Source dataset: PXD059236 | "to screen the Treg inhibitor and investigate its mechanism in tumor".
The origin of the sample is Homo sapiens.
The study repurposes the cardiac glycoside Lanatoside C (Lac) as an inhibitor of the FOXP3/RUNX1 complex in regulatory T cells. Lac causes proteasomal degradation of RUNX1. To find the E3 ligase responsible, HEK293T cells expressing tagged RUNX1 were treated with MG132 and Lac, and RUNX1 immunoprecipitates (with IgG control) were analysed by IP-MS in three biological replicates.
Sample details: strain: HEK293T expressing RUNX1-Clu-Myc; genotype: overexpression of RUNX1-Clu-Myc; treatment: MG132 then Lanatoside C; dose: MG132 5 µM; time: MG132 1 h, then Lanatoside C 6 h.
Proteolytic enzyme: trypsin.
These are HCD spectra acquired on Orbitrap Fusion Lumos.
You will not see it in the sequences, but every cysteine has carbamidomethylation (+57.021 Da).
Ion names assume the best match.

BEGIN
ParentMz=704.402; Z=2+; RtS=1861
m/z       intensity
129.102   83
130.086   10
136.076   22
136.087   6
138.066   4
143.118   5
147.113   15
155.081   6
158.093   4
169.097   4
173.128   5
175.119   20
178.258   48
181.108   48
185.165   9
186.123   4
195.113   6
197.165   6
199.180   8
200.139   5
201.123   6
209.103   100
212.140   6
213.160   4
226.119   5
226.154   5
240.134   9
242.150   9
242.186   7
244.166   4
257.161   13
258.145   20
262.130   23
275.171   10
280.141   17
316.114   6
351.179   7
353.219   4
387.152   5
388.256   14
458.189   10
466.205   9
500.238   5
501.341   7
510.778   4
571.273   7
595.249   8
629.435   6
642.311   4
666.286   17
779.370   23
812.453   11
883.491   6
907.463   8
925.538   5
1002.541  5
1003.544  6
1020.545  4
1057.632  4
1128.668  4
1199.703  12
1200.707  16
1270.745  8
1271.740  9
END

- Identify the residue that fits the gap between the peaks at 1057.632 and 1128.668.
  Delta = 71.036; match: alanine (A) (residue mass 71.037).

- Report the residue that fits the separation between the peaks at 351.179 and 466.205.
  The match is aspartate (D): gap 115.026, residue mass 115.027.

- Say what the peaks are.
  y1 = 147.113 | y2 = 275.171 | y3 = 388.256 | y4 = 501.341 | y5 = 629.435 | y9 = 1057.632 | y10 = 1128.668 | y11 = 1199.703 | y12 = 1270.745 | b2 = 209.103 | b3 = 280.141 | b4 = 351.179 | b5 = 466.205 | b6 = 595.249 | b7 = 666.286 | b8 = 779.370 | b9 = 907.463 | b10 = 1020.545 | b10²⁺ = 510.778 | y1-H2O = 129.102 | y1-NH3 = 130.086 | y2-H2O = 257.161 | y2-NH3 = 258.145 | b3-H2O = 262.130 | b10-H2O = 1002.541 | a2 = 181.108 | int(LQ) = 242.150 | int(LK) = 242.186 | int(ADE) = 316.114 | int(AADE) = 387.152 | b10-H2O isotope = 1003.544 | y11 isotope = 1200.707 | y12 isotope = 1271.740

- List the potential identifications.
  HAAADEALKILQK
Est. probability: 0.99
Runners-up: nothing close